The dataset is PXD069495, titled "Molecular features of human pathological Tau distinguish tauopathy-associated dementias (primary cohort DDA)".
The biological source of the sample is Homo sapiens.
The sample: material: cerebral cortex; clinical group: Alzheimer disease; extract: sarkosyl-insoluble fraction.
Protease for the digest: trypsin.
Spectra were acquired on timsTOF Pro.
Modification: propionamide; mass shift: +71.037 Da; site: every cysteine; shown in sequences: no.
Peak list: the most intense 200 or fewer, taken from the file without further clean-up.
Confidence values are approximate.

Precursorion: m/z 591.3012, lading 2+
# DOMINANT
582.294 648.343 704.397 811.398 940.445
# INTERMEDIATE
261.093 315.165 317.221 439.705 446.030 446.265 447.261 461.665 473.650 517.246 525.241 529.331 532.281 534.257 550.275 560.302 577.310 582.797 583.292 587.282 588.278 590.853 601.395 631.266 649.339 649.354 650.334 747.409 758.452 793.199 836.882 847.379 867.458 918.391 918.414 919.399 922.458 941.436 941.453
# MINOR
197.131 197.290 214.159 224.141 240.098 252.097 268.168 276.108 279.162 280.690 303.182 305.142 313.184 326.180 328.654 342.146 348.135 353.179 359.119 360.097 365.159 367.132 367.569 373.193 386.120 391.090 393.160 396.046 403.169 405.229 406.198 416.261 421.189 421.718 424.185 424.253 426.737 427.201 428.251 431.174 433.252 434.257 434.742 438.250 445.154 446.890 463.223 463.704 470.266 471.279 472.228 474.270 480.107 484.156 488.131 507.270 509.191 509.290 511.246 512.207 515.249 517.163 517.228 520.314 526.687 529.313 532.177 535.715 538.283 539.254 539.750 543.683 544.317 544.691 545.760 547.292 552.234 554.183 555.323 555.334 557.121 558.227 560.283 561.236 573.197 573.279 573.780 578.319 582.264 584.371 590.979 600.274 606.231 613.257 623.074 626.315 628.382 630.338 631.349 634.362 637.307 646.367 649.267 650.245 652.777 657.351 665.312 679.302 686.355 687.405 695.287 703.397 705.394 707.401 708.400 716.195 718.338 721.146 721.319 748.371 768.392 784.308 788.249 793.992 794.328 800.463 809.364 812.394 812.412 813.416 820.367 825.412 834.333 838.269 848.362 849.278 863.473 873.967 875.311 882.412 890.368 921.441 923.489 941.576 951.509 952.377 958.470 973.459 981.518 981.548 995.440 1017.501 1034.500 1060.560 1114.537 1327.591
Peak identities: 214.159 -> a2, 224.141 -> b2-H2O, 317.221 -> y3, 353.179 -> b3-H2O, 403.169 -> int(AMEA), 406.198 -> int(IEY), 428.251 -> y4-H2O, 446.265 -> y4, 517.228 -> b4-NH3, 534.257 -> b4, 560.283 -> y5-NH3, 577.310 -> y5, 582.294 -> parent-H2O++, 582.797 -> parent-H2O++ 13C, 587.282 -> b5-H2O, 588.278 -> b5-NH3, 630.338 -> y6-H2O, 648.343 -> y6, 718.338 -> b6-H2O, 811.398 -> y7, 812.394 -> y7 13C, 847.379 -> b7-H2O, 848.362 -> b7-NH3, 918.391 -> b8-H2O, 919.399 -> b8-H2O 13C, 922.458 -> y8-H2O, 940.445 -> y8, 941.453 -> y8 13C
Leading candidate: QIEYAMEAVK
Reliability: 99%
Other candidates: -
Calculated mass: 1180.5798 Da; Mass error: +6.8 ppm; Matched intensity: 30%; Bonds covered: 6 of 9; Protein match: Proteasome subunit alpha type-1 (PSMA1, P25786); Location: 21-30; Measured neutral mass: 1180.588 Da; Peptide ends: one end was not made by the enzyme; Order not fixed by the main ion series: Q1-I2, A8-K10